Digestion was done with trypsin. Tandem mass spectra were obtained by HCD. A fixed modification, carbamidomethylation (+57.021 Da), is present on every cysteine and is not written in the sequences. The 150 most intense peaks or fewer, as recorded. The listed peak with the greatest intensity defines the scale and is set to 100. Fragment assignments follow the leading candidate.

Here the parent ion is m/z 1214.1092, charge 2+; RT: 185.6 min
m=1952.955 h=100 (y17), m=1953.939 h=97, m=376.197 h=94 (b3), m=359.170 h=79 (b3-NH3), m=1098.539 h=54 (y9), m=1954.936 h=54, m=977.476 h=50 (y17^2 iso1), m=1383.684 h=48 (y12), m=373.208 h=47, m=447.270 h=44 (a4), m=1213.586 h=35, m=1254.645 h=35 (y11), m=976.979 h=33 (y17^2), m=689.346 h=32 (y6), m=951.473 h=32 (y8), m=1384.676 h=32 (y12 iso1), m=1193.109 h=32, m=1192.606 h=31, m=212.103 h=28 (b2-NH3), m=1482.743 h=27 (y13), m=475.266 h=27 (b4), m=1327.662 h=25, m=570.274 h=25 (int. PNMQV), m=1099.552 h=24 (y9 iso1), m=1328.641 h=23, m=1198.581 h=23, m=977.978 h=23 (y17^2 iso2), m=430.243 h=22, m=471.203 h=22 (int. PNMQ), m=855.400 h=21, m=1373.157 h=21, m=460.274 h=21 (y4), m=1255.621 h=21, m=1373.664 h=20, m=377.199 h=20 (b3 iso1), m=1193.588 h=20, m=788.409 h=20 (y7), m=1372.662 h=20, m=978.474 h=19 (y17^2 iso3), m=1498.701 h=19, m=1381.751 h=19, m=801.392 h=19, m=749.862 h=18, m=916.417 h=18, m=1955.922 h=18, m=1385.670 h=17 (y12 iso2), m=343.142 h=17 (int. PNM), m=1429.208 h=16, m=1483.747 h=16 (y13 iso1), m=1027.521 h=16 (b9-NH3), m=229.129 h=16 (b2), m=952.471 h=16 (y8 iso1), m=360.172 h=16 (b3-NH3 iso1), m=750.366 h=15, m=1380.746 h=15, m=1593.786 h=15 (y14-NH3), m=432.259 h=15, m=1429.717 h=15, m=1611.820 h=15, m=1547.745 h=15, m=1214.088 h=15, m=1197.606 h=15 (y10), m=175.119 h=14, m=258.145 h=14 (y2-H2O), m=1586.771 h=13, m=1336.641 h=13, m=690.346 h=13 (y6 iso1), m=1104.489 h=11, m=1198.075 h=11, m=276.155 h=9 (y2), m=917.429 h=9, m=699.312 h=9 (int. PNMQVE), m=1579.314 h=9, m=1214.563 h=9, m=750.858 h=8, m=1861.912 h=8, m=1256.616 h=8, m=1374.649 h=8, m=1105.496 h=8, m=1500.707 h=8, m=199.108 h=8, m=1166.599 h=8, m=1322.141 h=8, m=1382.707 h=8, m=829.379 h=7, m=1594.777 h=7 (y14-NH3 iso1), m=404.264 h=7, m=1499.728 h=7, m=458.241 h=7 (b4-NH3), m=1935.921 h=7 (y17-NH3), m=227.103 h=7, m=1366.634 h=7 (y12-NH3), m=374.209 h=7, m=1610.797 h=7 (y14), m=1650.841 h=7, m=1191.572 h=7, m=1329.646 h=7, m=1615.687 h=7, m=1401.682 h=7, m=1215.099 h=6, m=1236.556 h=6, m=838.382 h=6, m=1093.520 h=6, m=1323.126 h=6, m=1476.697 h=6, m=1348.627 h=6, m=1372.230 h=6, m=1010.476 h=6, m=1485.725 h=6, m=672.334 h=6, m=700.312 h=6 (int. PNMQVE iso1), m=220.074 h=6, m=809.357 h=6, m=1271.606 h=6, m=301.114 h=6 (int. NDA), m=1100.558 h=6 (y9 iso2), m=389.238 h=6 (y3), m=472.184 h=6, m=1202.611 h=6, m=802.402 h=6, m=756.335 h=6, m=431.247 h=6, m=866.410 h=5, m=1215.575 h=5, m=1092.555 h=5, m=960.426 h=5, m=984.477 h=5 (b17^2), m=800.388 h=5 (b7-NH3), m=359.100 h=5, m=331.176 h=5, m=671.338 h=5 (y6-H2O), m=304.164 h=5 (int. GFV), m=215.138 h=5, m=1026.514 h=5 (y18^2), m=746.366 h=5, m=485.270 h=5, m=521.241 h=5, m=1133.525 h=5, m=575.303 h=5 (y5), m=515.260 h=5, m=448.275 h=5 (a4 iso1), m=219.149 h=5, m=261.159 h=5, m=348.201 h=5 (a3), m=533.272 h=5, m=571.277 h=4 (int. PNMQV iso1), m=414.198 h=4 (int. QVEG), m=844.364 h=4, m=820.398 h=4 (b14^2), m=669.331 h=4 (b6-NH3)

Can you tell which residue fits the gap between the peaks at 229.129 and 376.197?
For a gap of 147.068, the match is phenylalanine (F), with residue mass 147.068.

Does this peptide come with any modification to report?
Yes. Modification(s): carbamylation on the N-terminus.

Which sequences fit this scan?
(+43.01)-KGFVPNMQVEGVFYVNDALEK - 99%

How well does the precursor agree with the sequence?
Against the calculated m/z of 1214.1043, the error is +4.0 ppm.

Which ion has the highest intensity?
The m/z 1952.955 peak is y17, meaning the last 17 residues (PNMQVEGVFYVNDALEK), charge 1+.

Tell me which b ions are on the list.
b2, b3, b4, b14 and b17.

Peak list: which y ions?
y2, y3, y4, y5, y6, y7, y8, y9, y10, y11, y12, y13, y14, y17 and y18.